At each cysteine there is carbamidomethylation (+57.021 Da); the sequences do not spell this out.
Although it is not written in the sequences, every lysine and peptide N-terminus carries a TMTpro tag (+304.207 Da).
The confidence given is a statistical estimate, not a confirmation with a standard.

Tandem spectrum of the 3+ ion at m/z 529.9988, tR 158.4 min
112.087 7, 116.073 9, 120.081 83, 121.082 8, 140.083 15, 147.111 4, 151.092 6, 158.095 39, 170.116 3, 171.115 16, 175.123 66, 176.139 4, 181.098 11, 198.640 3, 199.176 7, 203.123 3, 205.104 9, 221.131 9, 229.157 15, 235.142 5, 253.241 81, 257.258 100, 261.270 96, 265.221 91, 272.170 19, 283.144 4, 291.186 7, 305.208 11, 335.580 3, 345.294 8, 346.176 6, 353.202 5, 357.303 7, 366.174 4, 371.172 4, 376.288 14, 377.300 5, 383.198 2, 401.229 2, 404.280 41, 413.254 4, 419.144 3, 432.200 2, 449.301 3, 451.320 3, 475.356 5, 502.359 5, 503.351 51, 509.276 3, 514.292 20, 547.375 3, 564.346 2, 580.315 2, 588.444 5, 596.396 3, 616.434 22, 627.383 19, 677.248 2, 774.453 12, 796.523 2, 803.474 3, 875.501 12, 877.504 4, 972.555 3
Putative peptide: VVLPTFILEPR
Chance of being right: 0.99
Precursor mass error: +1.6 ppm; Cleavages seen: 8 of 10; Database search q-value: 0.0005; Order not shown by the fragments: L8-E9, P10-R11
Ion assignments:
112.09 → immonium R-NH3
120.08 → immonium F
158.10 → y1-NH3
272.17 → y2
346.18 → int(PTF)
376.29 → a1
383.20 → y3-H2O
404.28 → b1
475.36 → a2
503.35 → b2
514.29 → y4
588.44 → a3
616.43 → b3
627.38 → y5
774.45 → y6
796.52 → b5-H2O
875.50 → y7
972.56 → y8

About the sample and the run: The sample under study is from Cricetulus griseus. The sample: run type: fraction series; strain: CHO-K1 GS; material: cells; extract: tryptic peptides, high pH reversed-phase fraction; fraction: fraction 4. Protease used: trypsin. Instrument for these spectra: timsTOF Pro.